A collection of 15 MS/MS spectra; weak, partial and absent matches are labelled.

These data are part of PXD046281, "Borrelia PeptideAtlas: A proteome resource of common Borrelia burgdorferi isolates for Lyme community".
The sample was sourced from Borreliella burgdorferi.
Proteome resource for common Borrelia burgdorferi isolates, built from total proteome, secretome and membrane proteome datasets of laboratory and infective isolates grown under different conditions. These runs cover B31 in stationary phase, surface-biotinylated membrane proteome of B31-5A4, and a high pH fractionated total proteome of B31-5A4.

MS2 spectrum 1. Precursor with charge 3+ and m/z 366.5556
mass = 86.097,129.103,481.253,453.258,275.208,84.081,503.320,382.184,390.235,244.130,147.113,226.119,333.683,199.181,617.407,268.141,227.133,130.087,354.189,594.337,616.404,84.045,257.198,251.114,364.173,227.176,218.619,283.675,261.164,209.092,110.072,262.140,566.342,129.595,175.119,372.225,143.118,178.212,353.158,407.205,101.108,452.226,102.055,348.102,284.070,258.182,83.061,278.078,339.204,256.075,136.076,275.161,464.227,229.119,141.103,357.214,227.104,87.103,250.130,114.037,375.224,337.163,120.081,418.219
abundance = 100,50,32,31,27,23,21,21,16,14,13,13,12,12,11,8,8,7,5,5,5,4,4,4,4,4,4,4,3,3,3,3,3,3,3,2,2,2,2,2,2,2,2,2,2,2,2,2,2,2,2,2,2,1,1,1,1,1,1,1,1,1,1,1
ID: none found

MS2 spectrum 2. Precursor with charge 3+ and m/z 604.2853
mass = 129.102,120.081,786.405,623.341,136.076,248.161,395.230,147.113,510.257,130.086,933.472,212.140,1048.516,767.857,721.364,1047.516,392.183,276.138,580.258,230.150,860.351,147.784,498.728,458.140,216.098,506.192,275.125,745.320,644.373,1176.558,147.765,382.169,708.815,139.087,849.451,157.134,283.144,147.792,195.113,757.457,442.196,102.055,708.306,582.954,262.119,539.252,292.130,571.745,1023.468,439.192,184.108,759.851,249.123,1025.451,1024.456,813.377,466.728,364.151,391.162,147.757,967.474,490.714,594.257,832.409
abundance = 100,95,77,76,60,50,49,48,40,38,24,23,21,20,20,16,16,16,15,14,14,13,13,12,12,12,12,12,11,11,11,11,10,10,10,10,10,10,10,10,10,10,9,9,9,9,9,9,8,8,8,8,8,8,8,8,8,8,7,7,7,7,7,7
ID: M(+15.99)KDDKENFYLDFTK as its M+1 isotope
Conf.: very strong, 99%
Modified residues: oxidation on M1 | Molecular formula: C81H120N18O27S | Residues whose order the peaks leave open: M1-K2
Peak assignments: 147.11 = y1; 248.16 = y2; 395.23 = y3; 510.26 = y4; 623.34 = y5; 786.41 = y6; 933.47 = y7; 1047.52 = y8; 1176.56 = y9; 767.86 = y12++; 276.14 = b2; 391.16 = b3; 506.19 = b4; 382.17 = b6++; 439.19 = b7++; 594.26 = b9++; 708.31 = b11++; 129.10 = y1-H2O; 130.09 = y1-NH3; 230.15 = y2-H2O; 212.14 = b2-CH4SO; 442.20 = b4-CH4SO; 745.32 = b6-H2O; 813.38 = b7-CH4SO; 860.35 = b7-NH3; 249.12 = int FT; 262.12 = int NF; 364.15 = int DFT; 392.18 = int YLD; 539.25 = int FYLD; 102.06 = Imm-E; 120.08 = Imm-F; 136.08 = Imm-Y; 708.82 = b11++ isotope; 1048.52 = y8 isotope

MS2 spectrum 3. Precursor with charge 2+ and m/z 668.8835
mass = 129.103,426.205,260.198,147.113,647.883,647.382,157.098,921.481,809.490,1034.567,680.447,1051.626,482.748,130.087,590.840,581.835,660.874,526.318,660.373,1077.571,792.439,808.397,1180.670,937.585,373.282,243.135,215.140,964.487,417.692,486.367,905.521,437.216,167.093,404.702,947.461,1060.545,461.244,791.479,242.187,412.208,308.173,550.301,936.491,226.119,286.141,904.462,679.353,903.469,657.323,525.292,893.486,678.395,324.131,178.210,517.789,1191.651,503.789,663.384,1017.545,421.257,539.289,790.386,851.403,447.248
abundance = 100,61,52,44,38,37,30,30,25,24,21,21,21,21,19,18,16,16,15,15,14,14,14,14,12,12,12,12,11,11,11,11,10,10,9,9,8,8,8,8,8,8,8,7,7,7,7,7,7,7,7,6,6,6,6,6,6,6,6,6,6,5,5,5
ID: unknown

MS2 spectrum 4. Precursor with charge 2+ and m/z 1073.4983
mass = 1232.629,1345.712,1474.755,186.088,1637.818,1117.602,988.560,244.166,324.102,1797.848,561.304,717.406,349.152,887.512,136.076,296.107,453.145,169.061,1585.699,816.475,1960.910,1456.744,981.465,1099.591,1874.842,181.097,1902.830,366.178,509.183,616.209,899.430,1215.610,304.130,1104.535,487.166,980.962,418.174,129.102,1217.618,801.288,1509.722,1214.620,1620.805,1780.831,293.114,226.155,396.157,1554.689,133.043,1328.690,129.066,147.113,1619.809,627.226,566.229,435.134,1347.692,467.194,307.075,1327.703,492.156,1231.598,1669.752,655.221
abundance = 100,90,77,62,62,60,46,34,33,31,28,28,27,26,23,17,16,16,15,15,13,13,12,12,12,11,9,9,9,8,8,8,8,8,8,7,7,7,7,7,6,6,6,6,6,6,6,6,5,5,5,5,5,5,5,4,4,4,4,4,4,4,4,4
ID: no peptide assigned

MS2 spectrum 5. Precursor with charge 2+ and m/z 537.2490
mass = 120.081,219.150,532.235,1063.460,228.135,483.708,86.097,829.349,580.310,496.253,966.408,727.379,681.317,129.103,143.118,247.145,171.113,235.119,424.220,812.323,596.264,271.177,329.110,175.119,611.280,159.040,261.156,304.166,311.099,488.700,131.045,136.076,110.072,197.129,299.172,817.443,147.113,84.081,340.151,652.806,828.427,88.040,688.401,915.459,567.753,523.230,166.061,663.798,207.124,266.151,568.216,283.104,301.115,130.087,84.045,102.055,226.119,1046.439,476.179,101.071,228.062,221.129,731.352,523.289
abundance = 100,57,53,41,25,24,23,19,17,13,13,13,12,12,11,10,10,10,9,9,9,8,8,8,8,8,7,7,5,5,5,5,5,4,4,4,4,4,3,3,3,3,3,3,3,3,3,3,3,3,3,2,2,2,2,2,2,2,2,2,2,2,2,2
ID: (+42.01)-DSTFGVYNK as its M+1 isotope
Conf.: strong, 90%
Modified residues: acetylation on the N-terminus | Molecular formula: C48H69N11O17 | Residues whose order the peaks leave open: none
Peak assignments: 147.11 = y1; 261.16 = y2; 424.22 = y3; 523.29 = y4; 580.31 = y5; 727.38 = y6; 828.43 = y7; 915.46 = y8; 129.10 = y1-H2O; 130.09 = y1-NH3; 304.17 = int FGV; 84.08 = Imm-K-NH3; 88.04 = Imm-D; 120.08 = Imm-F; 136.08 = Imm-Y

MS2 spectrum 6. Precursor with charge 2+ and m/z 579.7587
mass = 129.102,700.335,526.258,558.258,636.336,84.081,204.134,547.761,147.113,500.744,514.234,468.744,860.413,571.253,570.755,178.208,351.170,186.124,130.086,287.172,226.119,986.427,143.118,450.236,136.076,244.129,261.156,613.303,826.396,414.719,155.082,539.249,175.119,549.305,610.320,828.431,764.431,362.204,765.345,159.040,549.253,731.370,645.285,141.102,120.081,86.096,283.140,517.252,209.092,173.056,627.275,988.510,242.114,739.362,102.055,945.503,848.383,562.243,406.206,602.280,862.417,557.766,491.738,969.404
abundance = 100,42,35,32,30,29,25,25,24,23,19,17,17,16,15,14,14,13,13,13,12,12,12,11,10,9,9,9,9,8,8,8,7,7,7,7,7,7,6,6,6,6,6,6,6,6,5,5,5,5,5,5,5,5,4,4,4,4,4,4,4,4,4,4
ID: (+42.01)-DGDKSVYM(+15.99)GK as its M+1 isotope
Conf.: very strong, 99%
Modified residues: acetylation on the N-terminus and oxidation on M8 | Molecular formula: C48H76N12O19S | Residues whose order the peaks leave open: G2-D3
Peak assignments: 147.11 = y1; 204.13 = y2; 351.17 = y3; 514.23 = y4; 613.30 = y5; 700.34 = y6; 828.43 = y7; 414.72 = y7++; 500.74 = y9++; 129.10 = y1-H2O; 130.09 = y1-NH3; 186.12 = y2-H2O; 287.17 = y3-CH4SO; 450.24 = y4-CH4SO; 549.31 = y5-CH4SO; 636.34 = y6-CH4SO; 764.43 = y7-CH4SO; 406.21 = y7-NH3++; 468.74 = y9-CH4SO++; 491.74 = y9-H2O++; 84.08 = Imm-K-NH3; 136.08 = Imm-Y

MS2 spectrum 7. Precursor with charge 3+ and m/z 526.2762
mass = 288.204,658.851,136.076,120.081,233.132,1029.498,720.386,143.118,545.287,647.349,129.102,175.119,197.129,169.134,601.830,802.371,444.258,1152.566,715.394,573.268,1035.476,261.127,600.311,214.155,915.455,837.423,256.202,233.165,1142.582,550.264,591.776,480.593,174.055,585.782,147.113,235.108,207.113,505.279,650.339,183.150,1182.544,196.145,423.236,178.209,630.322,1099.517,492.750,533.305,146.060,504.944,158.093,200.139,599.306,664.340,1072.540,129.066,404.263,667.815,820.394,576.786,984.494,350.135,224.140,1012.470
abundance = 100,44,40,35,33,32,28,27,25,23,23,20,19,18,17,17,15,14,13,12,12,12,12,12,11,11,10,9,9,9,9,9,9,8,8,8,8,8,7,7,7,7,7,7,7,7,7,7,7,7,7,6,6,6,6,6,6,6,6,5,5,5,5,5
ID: M(+15.99)LNISDSLRQDIR
Conf.: very strong, 99%
Modified residues: oxidation on M1 | Molecular formula: C64H113N21O23S | Precursor mass error: +1.8 ppm | Residues whose order the peaks leave open: S5-D6, S7-D11
Peak assignments: 175.12 = y1; 288.20 = y2; 444.26 = y7++; 545.29 = y9++; 601.83 = y10++; 658.85 = y11++; 715.39 = y12++; 261.13 = b2; 158.09 = y1-NH3; 1072.54 = y9-NH3; 650.34 = y11-NH3++; 197.13 = b2-CH4SO; 1029.50 = b9-NH3; 233.13 = a2; 504.94 = parent-CH4SO+++; 505.28 = parent-CH4SO+++ isotope

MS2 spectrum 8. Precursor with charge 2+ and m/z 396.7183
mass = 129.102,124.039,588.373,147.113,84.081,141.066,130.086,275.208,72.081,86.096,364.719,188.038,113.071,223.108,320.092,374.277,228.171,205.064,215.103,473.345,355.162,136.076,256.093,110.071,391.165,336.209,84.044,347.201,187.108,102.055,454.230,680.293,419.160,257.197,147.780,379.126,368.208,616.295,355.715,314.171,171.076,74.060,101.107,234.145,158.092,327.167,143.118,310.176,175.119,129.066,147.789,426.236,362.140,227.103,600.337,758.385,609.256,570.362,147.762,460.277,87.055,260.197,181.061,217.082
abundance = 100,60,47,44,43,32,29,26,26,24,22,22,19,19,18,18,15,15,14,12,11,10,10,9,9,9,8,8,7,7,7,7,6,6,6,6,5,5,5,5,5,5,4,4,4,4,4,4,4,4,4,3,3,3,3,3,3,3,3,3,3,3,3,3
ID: GM(+15.99)DVVKK
Conf.: very strong, 99%
Modified residues: oxidation on M2 | Molecular formula: C33H61N9O11S | Precursor mass error: +1.2 ppm | Residues whose order the peaks leave open: none
Peak assignments: 147.11 = y1; 275.21 = y2; 374.28 = y3; 473.35 = y4; 588.37 = y5; 368.21 = y6++; 205.06 = b2; 320.09 = b3; 419.16 = b4; 129.10 = y1-H2O; 130.09 = y1-NH3; 257.20 = y2-H2O; 570.36 = y5-H2O; 336.21 = y6-CH4SO++; 141.07 = b2-CH4SO; 256.09 = b3-CH4SO; 355.16 = b4-CH4SO; 454.23 = b5-CH4SO; 391.17 = a4; 364.72 = parent-CH4SO++; 314.17 = int DVV; 362.14 = int M(+15.99)DV; 72.08 = Imm-V; 84.08 = Imm-K-NH3; 101.11 = Imm-K

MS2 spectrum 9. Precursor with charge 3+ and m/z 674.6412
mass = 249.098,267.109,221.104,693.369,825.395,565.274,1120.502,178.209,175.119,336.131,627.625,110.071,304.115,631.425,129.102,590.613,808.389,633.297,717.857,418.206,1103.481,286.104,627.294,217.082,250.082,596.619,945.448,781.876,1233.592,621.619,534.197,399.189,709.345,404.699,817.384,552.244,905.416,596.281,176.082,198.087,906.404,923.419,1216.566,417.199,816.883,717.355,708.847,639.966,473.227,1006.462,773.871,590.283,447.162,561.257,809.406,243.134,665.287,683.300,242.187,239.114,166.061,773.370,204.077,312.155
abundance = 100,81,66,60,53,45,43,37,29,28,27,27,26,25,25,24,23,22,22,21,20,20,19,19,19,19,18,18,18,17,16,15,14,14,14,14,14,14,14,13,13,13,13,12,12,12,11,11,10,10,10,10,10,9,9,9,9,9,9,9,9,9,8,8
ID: unassigned

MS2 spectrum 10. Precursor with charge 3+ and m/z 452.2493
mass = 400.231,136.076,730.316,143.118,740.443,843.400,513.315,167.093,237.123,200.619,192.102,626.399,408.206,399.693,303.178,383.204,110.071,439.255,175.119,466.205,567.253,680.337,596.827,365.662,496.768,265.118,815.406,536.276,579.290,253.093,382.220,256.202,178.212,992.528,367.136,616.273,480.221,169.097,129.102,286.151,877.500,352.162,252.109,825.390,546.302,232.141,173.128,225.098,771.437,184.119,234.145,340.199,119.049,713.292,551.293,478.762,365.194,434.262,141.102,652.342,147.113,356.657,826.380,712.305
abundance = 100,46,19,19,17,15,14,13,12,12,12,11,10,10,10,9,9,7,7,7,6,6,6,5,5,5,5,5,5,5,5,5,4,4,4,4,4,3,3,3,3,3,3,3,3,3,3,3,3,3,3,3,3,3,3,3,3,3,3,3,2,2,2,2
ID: (+42.01)-FLPLYQIQYK
Conf.: strong, 85%
Modified residues: acetylation on the N-terminus | Molecular formula: C68H99N13O16 | Precursor mass error: -5.3 ppm | Residues whose order the peaks leave open: F1-L2, Q6-Y9
Peak assignments: 147.11 = y1; 340.20 = y5++; 303.18 = b2; 400.23 = b3; 513.32 = b4; 129.10 = y1-H2O; 382.22 = b3-H2O; 136.08 = Imm-Y

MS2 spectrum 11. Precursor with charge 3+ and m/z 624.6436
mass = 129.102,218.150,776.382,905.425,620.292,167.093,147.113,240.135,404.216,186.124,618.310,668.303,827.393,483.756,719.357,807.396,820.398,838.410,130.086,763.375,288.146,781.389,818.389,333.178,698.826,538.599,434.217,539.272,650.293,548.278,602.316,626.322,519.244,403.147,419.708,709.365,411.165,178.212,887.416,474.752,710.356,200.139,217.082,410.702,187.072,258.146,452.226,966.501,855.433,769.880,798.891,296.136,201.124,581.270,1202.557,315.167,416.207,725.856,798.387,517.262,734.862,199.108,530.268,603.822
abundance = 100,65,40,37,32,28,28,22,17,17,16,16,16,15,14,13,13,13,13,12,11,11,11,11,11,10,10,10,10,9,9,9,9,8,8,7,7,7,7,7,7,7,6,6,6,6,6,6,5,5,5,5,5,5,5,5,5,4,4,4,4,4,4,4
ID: unknown

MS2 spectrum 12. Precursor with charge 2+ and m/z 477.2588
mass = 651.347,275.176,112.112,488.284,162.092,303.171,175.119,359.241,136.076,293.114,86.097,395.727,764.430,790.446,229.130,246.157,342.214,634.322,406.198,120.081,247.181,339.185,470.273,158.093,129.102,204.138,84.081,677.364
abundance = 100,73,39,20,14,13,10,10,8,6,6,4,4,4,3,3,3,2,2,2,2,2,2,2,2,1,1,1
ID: (+42.01)-E(-18.01)QAIEIAR
Conf.: very strong, 99%
Modified residues: acetylation on the N-terminus and cyclisation to pyroglutamate on E1 | Molecular formula: C41H68N12O14 | Precursor mass error: +5.5 ppm | Residues whose order the peaks leave open: E1-I4
Peak assignments: 175.12 = y1; 246.16 = y2; 359.24 = y3; 488.28 = y4; 158.09 = y1-NH3; 229.13 = y2-NH3; 342.21 = y3-NH3; 470.27 = y4-H2O; 86.10 = Imm-L/I

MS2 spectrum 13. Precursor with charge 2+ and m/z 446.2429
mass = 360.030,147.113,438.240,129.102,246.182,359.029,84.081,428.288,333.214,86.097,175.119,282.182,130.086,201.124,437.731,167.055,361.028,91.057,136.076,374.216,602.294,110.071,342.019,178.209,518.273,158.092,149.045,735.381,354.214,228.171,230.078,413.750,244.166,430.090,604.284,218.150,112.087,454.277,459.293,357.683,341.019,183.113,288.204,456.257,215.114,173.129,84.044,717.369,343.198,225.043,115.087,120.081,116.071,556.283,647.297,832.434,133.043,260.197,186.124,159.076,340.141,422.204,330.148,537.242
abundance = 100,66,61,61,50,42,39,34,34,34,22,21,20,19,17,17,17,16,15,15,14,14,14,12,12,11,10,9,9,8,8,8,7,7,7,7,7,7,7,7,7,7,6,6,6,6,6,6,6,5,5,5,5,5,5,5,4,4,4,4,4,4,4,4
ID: unassigned

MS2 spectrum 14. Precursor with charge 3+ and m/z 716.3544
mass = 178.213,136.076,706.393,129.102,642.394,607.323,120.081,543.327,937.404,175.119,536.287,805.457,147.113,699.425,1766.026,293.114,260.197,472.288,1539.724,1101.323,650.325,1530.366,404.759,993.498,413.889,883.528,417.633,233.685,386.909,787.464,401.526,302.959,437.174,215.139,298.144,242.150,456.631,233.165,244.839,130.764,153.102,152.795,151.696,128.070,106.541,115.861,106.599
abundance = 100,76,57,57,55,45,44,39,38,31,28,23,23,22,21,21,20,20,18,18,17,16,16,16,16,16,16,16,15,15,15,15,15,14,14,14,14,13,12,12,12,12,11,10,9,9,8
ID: unknown

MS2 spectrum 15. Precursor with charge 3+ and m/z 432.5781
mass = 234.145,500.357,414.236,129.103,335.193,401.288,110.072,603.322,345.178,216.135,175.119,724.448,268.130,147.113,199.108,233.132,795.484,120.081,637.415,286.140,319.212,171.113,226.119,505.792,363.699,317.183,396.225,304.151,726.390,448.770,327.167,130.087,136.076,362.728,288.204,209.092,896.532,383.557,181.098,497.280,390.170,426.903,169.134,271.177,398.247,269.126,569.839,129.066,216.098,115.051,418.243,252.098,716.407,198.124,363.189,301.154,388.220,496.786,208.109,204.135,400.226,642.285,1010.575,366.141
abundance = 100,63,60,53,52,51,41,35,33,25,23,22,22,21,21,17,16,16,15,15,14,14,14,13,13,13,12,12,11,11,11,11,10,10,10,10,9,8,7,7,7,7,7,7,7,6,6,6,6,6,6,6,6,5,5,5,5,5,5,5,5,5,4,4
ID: (+42.01)-NKNTASHVILR as its M+1 isotope
Conf.: moderate, 80%
Next best: (+42.01)-N(+0.98)KNTASHVILR [very weak, 10%]
Peak assignments for the first candidate: 175.12 = y1; 288.20 = y2; 401.29 = y3; 500.36 = y4; 637.42 = y5; 319.21 = y5++; 724.45 = y6; 362.73 = y6++; 795.48 = y7; 398.25 = y7++; 896.53 = y8; 448.77 = y8++; 1010.58 = y9; 505.79 = y9++; 569.84 = y10++; 271.18 = y2-NH3; 496.79 = y9-H2O++; 497.28 = y9-NH3++; 268.13 = b2-NH3; 129.07 = a1; 110.07 = Imm-H